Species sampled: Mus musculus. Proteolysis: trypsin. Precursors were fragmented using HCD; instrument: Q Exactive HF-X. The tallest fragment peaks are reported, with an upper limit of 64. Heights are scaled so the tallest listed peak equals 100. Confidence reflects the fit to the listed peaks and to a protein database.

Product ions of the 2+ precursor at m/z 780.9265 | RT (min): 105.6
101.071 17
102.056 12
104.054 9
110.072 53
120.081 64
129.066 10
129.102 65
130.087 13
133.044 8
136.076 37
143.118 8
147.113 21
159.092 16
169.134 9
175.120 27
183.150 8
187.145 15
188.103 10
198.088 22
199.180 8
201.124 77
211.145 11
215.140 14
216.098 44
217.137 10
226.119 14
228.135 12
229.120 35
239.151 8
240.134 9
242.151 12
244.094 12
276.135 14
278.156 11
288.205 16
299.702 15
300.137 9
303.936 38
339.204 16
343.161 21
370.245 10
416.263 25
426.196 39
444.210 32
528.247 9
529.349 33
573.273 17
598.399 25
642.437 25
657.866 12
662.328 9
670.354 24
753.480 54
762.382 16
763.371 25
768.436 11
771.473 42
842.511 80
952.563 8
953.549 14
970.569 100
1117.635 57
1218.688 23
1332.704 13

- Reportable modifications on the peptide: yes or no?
  No, none.

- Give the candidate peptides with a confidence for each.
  {"DINTFQAEILQLR": "99%"}

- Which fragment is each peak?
  y8 970.569, y7 842.511, a2 201.124, imm(F) 120.081, y9 1117.635, internal-NT 216.098, y6 771.473, b4-H2O 426.196, b2 229.120, y4 529.349, b4 444.210, y1 175.120, y3 416.263, y5 642.437, y10 1218.688, internal-NT-H2O 198.088, b3 343.161, imm(Q) 101.071, b5-H2O 573.273, y2 288.205, y8-NH3 953.549, internal-FQ 276.135, internal-LQ 242.151, y11-H2O++ 657.866, imm(E) 102.056, internal-IN 228.135, internal-NT-CO 188.103, y8-H2O 952.563

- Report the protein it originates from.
  GRIP and coiled-coil domain-containing protein 2 (Gcc2, Q8CHG3), residues 232 to 244.

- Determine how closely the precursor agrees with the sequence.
  Since the calculated m/z is 780.9227, the error works out to +4.9 ppm.